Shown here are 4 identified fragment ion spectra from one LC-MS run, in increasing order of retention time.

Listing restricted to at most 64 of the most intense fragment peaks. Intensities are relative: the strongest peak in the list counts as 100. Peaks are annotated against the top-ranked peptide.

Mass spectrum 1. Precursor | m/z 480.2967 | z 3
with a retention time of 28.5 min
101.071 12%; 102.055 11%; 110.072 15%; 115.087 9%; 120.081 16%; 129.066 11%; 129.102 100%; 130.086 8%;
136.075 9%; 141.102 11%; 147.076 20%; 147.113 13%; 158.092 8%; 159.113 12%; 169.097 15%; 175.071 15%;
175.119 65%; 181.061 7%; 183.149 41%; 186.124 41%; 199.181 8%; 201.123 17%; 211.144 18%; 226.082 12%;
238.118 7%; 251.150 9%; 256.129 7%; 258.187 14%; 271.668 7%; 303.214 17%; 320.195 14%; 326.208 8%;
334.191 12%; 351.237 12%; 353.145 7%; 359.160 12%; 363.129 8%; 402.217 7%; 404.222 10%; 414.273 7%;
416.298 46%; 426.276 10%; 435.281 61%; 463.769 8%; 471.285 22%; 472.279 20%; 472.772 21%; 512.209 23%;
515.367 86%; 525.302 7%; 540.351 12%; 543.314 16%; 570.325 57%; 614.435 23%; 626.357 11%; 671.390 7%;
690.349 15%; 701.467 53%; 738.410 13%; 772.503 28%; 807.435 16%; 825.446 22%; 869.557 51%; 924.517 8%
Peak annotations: 175.119 [y_1+ +R] | 303.214 [y_2+ +K] | 416.298 [y_3+ +L] | 515.367 [y_4+ +V] | 258.187 [y_4++] | 614.435 [y_5+ +V] | 701.467 [y_6+ +S] | 351.237 [y_6++] | 772.503 [y_7+ +A] | 869.557 [y_8+ +P] | 435.281 [y_8++] | 540.351 [y_10++ +PI] | 175.071 [b_2+ +SS] | 570.325 [b_6+] | 334.191 [b_7++ +P] | 738.410 [b_8+ +A] | 825.446 [b_9+ +S] | 924.517 [b_10+ +V] | 158.092 [y_1-NH3+] | 426.276 [y_8-H2O++] | 807.435 [b_9-H2O+] | 404.222 [b_9-H2O++] | 147.076 [a_2+] | 141.102 [int. PA-CO] | 169.097 [int. PA] | 183.149 [int. PI-CO] | 186.124 [int. GK] | 211.144 [int. PI] | 238.118 [int. PAS-H2O] | 256.129 [int. PAS]
Putative IDs: {"SSGKPIPASVVLKR": 0.99}

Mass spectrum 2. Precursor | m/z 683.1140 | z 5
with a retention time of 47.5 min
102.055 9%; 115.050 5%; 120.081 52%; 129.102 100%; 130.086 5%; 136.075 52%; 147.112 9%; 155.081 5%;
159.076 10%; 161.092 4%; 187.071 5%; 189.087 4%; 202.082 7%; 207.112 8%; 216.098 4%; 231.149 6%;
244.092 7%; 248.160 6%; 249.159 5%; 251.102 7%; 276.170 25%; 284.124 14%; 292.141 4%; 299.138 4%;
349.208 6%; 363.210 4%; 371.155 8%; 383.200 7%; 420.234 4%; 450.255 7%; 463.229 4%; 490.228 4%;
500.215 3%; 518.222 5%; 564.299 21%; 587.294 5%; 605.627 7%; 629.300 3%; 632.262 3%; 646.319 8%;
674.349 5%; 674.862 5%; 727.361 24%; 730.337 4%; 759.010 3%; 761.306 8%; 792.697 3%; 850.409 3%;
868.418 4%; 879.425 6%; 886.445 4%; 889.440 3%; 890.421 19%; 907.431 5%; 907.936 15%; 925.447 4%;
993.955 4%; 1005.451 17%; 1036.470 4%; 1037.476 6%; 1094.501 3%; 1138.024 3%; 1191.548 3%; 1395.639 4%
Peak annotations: 1395.639 [y_12+] | 907.936 [y_16++] | 605.627 [y_16+++] | 993.955 [y_18++ +GD] | 1037.476 [y_19++ +S] | 1094.501 [y_20++ +N] | 1138.024 [y_21++ +S] | 759.010 [y_21+++] | 792.697 [y_22+++ +T] | 276.170 [b_2+ +FK] | 646.319 [b_6+] | 850.409 [b_8+ +FG] | 907.431 [b_9+ +G] | 1036.470 [b_10+ +E] | 207.112 [b_4-NH3++] | 244.092 [int. GGE] | 284.124 [int. PGE] | 371.155 [int. PGES] | 420.234 [int. PHKG] | 518.222 [int. PGESF] | 102.055 [imm. E] | 120.081 [imm. F] | 136.075 [imm. Y]
Putative IDs: {"FKPGESFGGETSNSGDPHKGFSVDYYNTTTKG": 0.90}

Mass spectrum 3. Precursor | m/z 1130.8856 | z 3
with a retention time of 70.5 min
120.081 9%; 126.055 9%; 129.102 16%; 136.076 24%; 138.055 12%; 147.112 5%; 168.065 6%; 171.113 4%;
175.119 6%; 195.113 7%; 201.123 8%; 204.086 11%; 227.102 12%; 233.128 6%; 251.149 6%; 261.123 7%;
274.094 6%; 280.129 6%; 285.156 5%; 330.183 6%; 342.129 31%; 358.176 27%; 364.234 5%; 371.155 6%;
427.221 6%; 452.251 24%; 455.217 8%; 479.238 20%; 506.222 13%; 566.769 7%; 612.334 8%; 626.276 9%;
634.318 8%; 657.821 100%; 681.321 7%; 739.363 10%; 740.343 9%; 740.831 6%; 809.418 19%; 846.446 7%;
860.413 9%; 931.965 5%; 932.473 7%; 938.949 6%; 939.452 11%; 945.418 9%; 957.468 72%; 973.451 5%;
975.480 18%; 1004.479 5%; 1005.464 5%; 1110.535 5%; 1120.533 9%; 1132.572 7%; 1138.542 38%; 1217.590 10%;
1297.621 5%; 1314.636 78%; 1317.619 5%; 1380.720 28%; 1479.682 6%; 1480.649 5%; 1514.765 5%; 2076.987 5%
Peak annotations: 280.129 [y_2+ +NF] | 506.222 [y_4+ +PE] | 634.318 [y_5+ +K] | 860.413 [y_7+ +PE] | 957.468 [y_8+ +P] | 479.238 [y_8++] | 1120.533 [y_9+ +Y] | 1217.590 [y_10+ +P] | 1314.636 [y_11+ +P] | 657.821 [y_11++] | 1514.765 [y_13+ +SL] | 612.334 [b_6+] | 846.446 [b_8+ +SF] | 975.480 [b_9+ +E] | 1138.542 [b_10+ +Y] | 1479.682 [b_13+ +PED] | 740.343 [b_13++] | 938.949 [b_17++] | 2076.987 [b_19+ +SL] | 939.452 [y_8-H2O+] | 1297.621 [y_11-NH3+] | 973.451 [b_18-H2O++] | 171.113 [int. IG] | 195.113 [int. PP] | 201.123 [int. IS] | 227.102 [int. PE] | 233.128 [int. YP-CO] | 261.123 [int. YP] | 285.156 [int. IGN] | 342.129 [int. PED] | 358.176 [int. PPY] | 371.155 [int. PASD] | 452.251 [int. PPEK] | 455.217 [int. PEDI] | 626.276 [int. PEDIGN] | 681.321 [int. PPYPPE] | 120.081 [imm. F] | 136.076 [imm. Y]
Putative IDs: {"KPASDISFEYPEDIGNLSLPPYPPEKPENF": 0.90}

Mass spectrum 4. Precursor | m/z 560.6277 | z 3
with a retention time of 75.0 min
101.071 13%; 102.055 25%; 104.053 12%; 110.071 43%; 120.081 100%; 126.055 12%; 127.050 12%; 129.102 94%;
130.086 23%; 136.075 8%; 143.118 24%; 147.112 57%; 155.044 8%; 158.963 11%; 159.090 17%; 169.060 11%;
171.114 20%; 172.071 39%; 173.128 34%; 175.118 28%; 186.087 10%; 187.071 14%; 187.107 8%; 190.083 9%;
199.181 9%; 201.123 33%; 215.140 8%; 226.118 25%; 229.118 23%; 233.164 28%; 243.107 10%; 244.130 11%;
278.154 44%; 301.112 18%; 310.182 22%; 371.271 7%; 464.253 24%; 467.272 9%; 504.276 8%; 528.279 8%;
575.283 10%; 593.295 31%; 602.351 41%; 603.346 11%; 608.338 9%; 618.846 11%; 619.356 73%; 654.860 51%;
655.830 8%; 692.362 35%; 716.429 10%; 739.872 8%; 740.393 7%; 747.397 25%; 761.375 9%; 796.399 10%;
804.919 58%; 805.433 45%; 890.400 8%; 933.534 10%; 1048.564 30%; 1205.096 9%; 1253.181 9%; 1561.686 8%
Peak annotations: 147.112 [y_1+ +K] | 278.154 [y_2+ +M] | 464.253 [y_4+ +SV] | 593.295 [y_5+ +E] | 692.362 [y_6+ +V] | 805.433 [y_7+ +L] | 933.534 [y_8+ +K] | 467.272 [y_8++] | 1048.564 [y_9+ +D] | 654.860 [y_11++ +FI] | 747.397 [y_13++ +GQ] | 804.919 [y_14++ +N[Deamidated]] | 187.071 [b_2+ +AN[Deamidated]] | 129.102 [y_1-H2O+] | 130.086 [y_1-NH3+] | 575.283 [y_5-H2O+] | 796.399 [y_14-NH3++] | 169.060 [b_2-H2O+] | 186.087 [int. GQ] | 187.107 [int. SV] | 201.123 [int. ID-CO] | 229.118 [int. ID] | 244.130 [int. DK] | 301.112 [int. N[Deamidated]GQ] | 504.276 [int. FIDK] | 101.071 [imm. Q] | 102.055 [imm. E] | 104.053 [imm. M] | 120.081 [imm. F]
Putative IDs: {"AN[Deamidated]GQFIDKLVESVMK": 0.95}

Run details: Sample source (organism): Homo sapiens. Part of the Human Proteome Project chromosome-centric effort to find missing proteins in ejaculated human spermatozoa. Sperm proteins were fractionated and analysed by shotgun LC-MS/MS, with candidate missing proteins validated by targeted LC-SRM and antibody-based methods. Sample details: material: ejaculated spermatozoa. Fragmentation by HCD.